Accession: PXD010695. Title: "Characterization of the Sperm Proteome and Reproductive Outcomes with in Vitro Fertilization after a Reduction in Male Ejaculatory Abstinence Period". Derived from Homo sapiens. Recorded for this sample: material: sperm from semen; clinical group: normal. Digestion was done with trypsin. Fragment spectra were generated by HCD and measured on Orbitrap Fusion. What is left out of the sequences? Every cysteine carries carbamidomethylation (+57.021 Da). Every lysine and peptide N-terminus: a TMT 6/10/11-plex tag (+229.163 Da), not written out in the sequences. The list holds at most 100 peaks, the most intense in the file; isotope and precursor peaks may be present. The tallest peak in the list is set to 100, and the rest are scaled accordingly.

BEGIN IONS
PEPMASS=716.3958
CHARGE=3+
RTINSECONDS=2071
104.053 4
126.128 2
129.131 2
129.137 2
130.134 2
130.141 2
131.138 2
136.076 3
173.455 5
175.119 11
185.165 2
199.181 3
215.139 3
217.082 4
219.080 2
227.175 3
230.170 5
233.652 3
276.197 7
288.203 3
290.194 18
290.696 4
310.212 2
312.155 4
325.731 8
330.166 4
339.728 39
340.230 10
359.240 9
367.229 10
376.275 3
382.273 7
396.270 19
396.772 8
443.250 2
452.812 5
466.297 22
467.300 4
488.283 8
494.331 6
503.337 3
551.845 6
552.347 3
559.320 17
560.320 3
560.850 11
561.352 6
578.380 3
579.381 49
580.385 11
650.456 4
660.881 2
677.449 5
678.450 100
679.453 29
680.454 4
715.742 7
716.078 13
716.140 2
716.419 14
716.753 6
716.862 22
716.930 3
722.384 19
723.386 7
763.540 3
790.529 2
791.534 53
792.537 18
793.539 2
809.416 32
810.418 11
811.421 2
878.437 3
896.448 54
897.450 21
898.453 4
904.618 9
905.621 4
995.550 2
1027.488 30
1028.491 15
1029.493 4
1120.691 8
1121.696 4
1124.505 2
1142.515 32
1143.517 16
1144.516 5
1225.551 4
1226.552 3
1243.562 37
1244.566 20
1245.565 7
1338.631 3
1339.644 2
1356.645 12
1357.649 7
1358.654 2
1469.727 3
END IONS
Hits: {"HVLVILTDMSSYAEALR": 0.99}
Modified residues: only the fixed ones; Calculated monoisotopic mass: 2146.1659 Da; Mass error: -0.2 ppm; Intensity explained: 89%; Bond coverage: 16 of 16; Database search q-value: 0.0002
Labelled peaks: [(175.119, "y1"), (288.203, "y2"), (359.240, "y3"), (488.283, "y4"), (559.320, "y5"), (722.384, "y6"), (809.416, "y7"), (896.448, "y8"), (1027.488, "y9"), (1142.515, "y10"), (1243.562, "y11"), (1356.645, "y12"), (1469.727, "y13"), (367.229, "b1"), (466.297, "b2"), (233.652, "b2(2+)"), (579.381, "b3"), (290.194, "b3(2+)"), (678.450, "b4"), (339.728, "b4(2+)"), (791.534, "b5"), (396.270, "b5(2+)"), (904.618, "b6"), (452.812, "b6(2+)"), (503.337, "b7(2+)"), (1120.691, "b8"), (560.850, "b8(2+)"), (878.437, "y8-18"), (1124.505, "y10-18"), (1225.551, "y11-18"), (1338.631, "y12-18"), (494.331, "b7-18(2+)"), (551.845, "b8-18(2+)"), (660.881, "b10-18(2+)"), (650.456, "a4"), (763.540, "a5"), (199.181, "internal IL-28"), (215.139, "internal LT"), (217.082, "internal TD"), (219.080, "internal MS"), (227.175, "internal IL"), (312.155, "internal LTD-18"), (330.166, "internal LTD"), (443.250, "internal ILTD"), (104.053, "imm M"), (136.076, "imm Y"), (230.170, "tag ion"), (126.128, "reporter"), (129.131, "reporter"), (129.137, "reporter"), (130.134, "reporter"), (130.141, "reporter"), (131.138, "reporter"), (290.696, "b3(2+) isotope"), (340.230, "b4(2+) isotope"), (396.772, "b5(2+) isotope"), (467.300, "b2 isotope"), (552.347, "b8-18(2+) isotope"), (560.320, "y5 isotope"), (561.352, "b8(2+) isotope"), (580.385, "b3 isotope"), (679.453, "b4 isotope"), (680.454, "b4 2nd isotope"), (723.386, "y6 isotope"), (792.537, "b5 isotope"), (793.539, "b5 2nd isotope"), (810.418, "y7 isotope"), (811.421, "y7 2nd isotope"), (897.450, "y8 isotope"), (898.453, "y8 2nd isotope"), (905.621, "b6 isotope"), (1028.491, "y9 isotope"), (1029.493, "y9 2nd isotope"), (1121.696, "b8 isotope"), (1143.517, "y10 isotope"), (1144.516, "y10 2nd isotope"), (1226.552, "y11-18 isotope"), (1244.566, "y11 isotope"), (1245.565, "y11 2nd isotope"), (1339.644, "y12-18 isotope"), (1357.649, "y12 isotope"), (1358.654, "y12 2nd isotope")]